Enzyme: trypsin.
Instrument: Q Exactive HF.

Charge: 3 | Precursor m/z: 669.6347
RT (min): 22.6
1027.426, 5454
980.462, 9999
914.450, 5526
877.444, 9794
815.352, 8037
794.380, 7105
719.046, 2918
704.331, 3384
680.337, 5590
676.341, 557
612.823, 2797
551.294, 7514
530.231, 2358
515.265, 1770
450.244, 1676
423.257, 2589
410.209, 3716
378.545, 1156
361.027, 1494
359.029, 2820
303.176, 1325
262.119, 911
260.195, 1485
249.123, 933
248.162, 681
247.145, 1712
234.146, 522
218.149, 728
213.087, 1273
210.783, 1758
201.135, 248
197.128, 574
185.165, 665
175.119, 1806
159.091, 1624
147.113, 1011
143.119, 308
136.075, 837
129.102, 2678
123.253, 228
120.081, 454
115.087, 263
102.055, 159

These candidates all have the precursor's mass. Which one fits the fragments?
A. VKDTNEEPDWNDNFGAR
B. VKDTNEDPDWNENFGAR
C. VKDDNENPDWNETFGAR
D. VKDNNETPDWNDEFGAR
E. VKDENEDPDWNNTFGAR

C, namely VKDDNENPDWNETFGAR.

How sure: 99%
Peak assignments: {"102.055": "imm E", "120.081": "imm F", "159.091": "imm W", "175.119": "y1", "213.087": "int. PD", "249.123": "int. TF", "303.176": "y3", "450.244": "y4", "551.294": "y5", "680.337": "y6", "794.380": "y7", "815.352": "b7", "980.462": "y8", "1027.426": "b9"}